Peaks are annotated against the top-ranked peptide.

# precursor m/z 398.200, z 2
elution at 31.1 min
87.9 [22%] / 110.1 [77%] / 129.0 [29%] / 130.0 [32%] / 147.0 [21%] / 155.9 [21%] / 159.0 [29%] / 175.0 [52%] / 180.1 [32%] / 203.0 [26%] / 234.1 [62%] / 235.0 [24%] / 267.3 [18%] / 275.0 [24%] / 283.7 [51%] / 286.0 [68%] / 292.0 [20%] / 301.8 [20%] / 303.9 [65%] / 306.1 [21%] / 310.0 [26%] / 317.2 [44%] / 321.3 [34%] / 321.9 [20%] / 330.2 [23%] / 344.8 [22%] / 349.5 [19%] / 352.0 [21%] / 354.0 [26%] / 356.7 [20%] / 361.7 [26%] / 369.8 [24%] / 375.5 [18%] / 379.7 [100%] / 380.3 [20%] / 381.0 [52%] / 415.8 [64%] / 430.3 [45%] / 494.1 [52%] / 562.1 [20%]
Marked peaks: 147.0 y1 | 234.1 y2 | 381.0 y3 | 494.1 y4 | 203.0 b2 | 562.1 b5 | 129.0 y1-H2O | 87.9 a1 | 175.0 a2
Sequence: DSVLM[+15.9949]SK (almost certain)
Modified residues: oxidation on M5; Chemical formula: C32H58N8O13S; Backbone bonds with an ion: 5 of 6; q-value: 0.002; Neutral mass: 794.385 Da

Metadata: Sample organism: Arabidopsis thaliana. Digestion: trypsin. Fragment spectra were generated by HCD and measured on Orbitrap Fusion. The fragment scans are low resolution (about ±0.5 m/z).